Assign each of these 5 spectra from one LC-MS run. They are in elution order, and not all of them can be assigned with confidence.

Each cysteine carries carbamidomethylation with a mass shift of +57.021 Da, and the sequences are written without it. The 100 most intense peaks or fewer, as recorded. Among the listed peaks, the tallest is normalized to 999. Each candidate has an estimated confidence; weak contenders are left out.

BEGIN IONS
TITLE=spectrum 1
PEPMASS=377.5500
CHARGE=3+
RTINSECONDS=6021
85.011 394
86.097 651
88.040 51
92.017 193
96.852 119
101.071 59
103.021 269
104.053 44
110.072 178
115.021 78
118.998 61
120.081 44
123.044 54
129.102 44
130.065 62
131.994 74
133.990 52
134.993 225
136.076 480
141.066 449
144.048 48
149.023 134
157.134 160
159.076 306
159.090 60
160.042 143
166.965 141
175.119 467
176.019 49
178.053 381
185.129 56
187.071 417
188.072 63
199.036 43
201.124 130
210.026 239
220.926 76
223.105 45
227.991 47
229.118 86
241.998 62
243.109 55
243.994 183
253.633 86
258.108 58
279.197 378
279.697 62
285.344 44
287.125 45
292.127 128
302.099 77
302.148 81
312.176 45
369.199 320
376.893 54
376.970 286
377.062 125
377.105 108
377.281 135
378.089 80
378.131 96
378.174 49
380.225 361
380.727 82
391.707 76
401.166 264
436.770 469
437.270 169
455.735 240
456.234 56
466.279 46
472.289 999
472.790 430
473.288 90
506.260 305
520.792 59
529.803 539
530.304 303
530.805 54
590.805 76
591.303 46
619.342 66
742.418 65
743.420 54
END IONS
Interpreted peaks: 86.097 Imm-L/I, 88.040 Imm-D, 157.134 internal AL-CO, 159.076 a2, 175.119 y1, 185.129 internal AL, 187.071 b2, 188.072 b2+i, 201.124 internal LS, 229.118 internal DL, 258.108 b3, 279.197 y4²⁺, 279.697 y4²⁺+i, 380.225 y6²⁺, 380.727 y6²⁺+i, 436.770 y7²⁺, 437.270 y7²⁺+i, 472.289 y8²⁺, 472.790 y8²⁺+i, 473.288 y8²⁺+2i, 520.792 y9-H2O²⁺, 529.803 y9²⁺, 530.304 y9²⁺+i, 530.805 y9²⁺+2i, 742.418 y6-NH3, 743.420 y6-NH3+i
Ranked matches:
* ADALSDLLRR with an M+1 precursor (very strong, 99%)

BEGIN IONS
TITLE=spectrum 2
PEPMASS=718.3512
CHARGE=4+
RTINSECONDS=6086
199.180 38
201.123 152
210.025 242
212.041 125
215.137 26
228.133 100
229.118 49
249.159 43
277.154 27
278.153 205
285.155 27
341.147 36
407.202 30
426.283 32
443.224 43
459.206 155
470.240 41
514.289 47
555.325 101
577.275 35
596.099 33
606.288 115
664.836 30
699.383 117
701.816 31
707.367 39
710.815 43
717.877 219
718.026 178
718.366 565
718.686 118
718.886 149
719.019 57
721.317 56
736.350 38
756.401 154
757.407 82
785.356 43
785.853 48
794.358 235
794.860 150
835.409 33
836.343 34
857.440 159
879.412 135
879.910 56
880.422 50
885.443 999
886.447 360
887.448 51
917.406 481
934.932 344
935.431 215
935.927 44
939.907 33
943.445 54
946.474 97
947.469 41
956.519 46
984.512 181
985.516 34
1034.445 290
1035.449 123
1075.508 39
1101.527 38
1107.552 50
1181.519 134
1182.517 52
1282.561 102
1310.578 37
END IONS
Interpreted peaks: 201.123 internal VE-CO, 228.133 internal VQ, 229.118 internal VE, 278.153 y2, 285.155 internal VQG, 407.202 internal PAHT, 426.283 b4, 443.224 b9²⁺, 555.325 b5, 606.288 y6, 699.383 b7, 721.317 y7, 756.401 b8, 757.407 b8+i, 785.356 y15-H2O²⁺, 785.853 y15-NH3²⁺, 794.358 y15²⁺, 794.860 y15²⁺+i, 836.343 y8, 879.412 y17²⁺, 879.910 y17²⁺+i, 885.443 b9, 886.447 b9+i, 887.448 b9+2i, 934.932 y18-NH3²⁺, 935.431 y18-NH3²⁺+i, 935.927 y18-NH3²⁺+2i, 943.445 y18²⁺, 956.519 a10, 984.512 b10, 985.516 b10+i, 1034.445 y10, 1035.449 y10+i, 1181.519 y11, 1182.517 y11+i, 1282.561 y12
Ranked matches:
* IRGVESGGEVQGLPAHTFPTDDGGVDMK with an M+1 precursor (very strong, 99%)

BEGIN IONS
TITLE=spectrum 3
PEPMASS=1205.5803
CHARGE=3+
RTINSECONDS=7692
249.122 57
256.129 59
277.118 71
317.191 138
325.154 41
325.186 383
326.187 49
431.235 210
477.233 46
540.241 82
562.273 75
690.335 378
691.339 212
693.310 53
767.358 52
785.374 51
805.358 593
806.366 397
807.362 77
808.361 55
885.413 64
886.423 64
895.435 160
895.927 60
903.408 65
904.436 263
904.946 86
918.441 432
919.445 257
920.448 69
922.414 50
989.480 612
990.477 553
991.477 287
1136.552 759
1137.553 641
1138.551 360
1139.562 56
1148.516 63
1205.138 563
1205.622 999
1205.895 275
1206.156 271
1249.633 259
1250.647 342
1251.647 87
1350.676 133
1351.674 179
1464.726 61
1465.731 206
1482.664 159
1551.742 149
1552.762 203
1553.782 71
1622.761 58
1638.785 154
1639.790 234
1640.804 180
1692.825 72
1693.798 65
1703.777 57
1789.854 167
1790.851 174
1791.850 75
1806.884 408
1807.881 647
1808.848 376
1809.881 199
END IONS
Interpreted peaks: 249.122 a2, 256.129 internal PAS, 277.118 b2, 317.191 y3, 325.186 internal PLN, 326.187 internal PLN+i, 431.235 y4, 562.273 y5, 690.335 y6, 691.339 y6+i, 693.310 b6, 805.358 y7, 806.366 y7+i, 895.435 y17-NH3²⁺, 903.408 b8-H2O, 918.441 y8, 919.445 y8+i, 920.448 y8+2i, 989.480 y9, 990.477 y9+i, 991.477 y9+2i, 1136.552 y10, 1137.553 y10+i, 1138.551 y10+2i, 1139.562 y10+3i, 1148.516 b11-H2O, 1249.633 y11, 1250.647 y11+i, 1251.647 y11+2i, 1350.676 y12, 1351.674 y12+i, 1464.726 y13, 1465.731 y13+i, 1551.742 y14, 1638.785 y15, 1639.790 y15+i, 1640.804 y15+2i, 1789.854 y17-NH3, 1790.851 y17-NH3+i, 1791.850 y17-NH3+2i, 1806.884 y17, 1807.881 y17+i
Ranked matches:
* FESTLDDLSASISDPLNPASSNTLFALDQMNAAR with an M+3 precursor (moderate, 75%)
* FESTLDDLSASISDPLN(+0.98)PASSNTLFALDQMNAAR with an M+2 precursor (very weak, 15%)
Either deamidation, or the instrument picked a heavier isotope.

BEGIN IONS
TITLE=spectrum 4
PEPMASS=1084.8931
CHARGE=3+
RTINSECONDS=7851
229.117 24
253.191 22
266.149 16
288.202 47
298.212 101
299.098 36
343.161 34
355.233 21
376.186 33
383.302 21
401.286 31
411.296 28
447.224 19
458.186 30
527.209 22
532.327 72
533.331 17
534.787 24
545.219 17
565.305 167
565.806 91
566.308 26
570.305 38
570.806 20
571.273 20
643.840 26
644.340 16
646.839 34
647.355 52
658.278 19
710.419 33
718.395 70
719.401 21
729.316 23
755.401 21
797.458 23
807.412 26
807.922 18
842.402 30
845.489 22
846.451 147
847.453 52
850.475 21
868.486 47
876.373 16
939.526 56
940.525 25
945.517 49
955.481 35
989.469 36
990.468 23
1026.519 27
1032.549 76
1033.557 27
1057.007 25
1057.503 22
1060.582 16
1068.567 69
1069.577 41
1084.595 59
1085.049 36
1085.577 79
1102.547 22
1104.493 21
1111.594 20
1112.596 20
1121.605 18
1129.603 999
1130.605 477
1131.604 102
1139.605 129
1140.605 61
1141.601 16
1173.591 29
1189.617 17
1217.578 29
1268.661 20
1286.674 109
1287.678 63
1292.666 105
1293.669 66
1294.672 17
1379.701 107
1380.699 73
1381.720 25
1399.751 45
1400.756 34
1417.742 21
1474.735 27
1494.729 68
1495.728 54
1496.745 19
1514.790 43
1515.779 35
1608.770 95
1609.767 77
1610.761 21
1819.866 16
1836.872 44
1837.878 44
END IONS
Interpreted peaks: 288.202 y2, 298.212 b3, 343.161 internal DLN, 355.233 internal AIIG, 376.186 internal FID, 383.302 a4, 401.286 y3, 411.296 b4, 447.224 internal AFID, 458.186 internal DLND, 532.327 y4, 533.331 y4+i, 647.355 y5, 710.419 b8, 718.395 y6, 719.401 y6+i, 797.458 b9, 846.451 y7, 847.453 y7+i, 850.475 b10-H2O, 868.486 b10, 939.526 b11, 940.525 b11+i, 945.517 y8, 1032.549 y9, 1033.557 y9+i, 1057.007 y18²⁺, 1057.503 y18²⁺+i, 1068.567 b12, 1069.577 b12+i, 1139.605 b13, 1140.605 b13+i, 1141.601 b13+2i, 1268.661 b14-H2O, 1286.674 b14, 1287.678 b14+i, 1399.751 b15, 1400.756 b15+i, 1514.790 b16
Ranked matches:
* IAIIGGGQSAAEAFIDLNDSYP(+15.99)SVQADMILR with an M+1 precursor (strong, 90%)

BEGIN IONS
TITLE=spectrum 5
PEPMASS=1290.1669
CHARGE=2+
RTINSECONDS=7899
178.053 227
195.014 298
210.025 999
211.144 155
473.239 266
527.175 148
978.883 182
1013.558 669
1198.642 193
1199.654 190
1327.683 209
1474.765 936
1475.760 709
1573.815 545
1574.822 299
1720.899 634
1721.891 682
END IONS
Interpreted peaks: 211.144 internal PL, 473.239 internal PLFD, 1013.558 y9, 1198.642 y11, 1199.654 y11+i, 1327.683 y12, 1474.765 y13, 1475.760 y13+i, 1573.815 y14, 1574.822 y14+i, 1720.899 y15, 1721.891 y15+i
Ranked matches:
* GQPLFDSLFVFENAPVEVSVLDR with an M+1 precursor (strong, 90%)

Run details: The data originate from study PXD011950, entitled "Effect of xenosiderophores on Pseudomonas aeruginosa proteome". Species sampled: Pseudomonas aeruginosa PAO1. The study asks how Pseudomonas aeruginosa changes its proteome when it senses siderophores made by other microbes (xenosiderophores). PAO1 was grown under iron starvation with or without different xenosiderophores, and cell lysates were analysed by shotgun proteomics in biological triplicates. Cells lysed by sonication; protein precipitated with ammonium acetate in methanol, reduced, alkylated and digested with trypsin; nanoLC-MS/MS on an EASY-nLC 1000 with a Q Exactive Plus, label-free shotgun proteomics. Sample details: strain: PAO1; material: cell lysate; medium: iron-starvation medium. Protease used: trypsin.